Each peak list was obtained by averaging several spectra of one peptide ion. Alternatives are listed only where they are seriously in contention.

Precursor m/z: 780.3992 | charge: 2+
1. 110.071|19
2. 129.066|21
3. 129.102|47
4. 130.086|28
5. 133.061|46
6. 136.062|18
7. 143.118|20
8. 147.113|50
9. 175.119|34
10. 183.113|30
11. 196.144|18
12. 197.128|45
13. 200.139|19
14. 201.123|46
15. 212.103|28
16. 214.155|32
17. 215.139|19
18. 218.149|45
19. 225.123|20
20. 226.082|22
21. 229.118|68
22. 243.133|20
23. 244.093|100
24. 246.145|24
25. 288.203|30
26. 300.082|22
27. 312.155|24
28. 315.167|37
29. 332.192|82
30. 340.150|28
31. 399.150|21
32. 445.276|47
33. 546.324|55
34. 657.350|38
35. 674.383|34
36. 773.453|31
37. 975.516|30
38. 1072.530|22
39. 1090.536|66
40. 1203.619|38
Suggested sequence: IDQLS(fo)SDVQTLNAK (95%) or IDQLSS(fo)DVQTLNAK (5%)
PTMs: formylation on S5 | Calculated mass: 1558.7839 Da | Backbone bonds with an ion: 11 of 13 | Species: Escherichia coli | Residues the ladder does not order: I1-D2, S6-D7
Ion assignments (first sequence): y1-H2O at 129.102; y1-NH3 at 130.086; y1 at 147.113; internal-TL-H2O at 197.128; y2-H2O at 200.139; a2 at 201.123; internal-TL at 215.139; y2 at 218.149; b2 at 229.118; internal-DQ at 244.093; y3-NH3 at 315.167; y3 at 332.192; b3-NH3 at 340.150; y4 at 445.276; y5 at 546.324; y6-NH3 at 657.350; y6 at 674.383; y7 at 773.453; y9 at 975.516; y10-H2O at 1072.530; y10 at 1090.536; y11 at 1203.619

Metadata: The sample under study is from Escherichia coli. The experiment used HCD for fragmentation.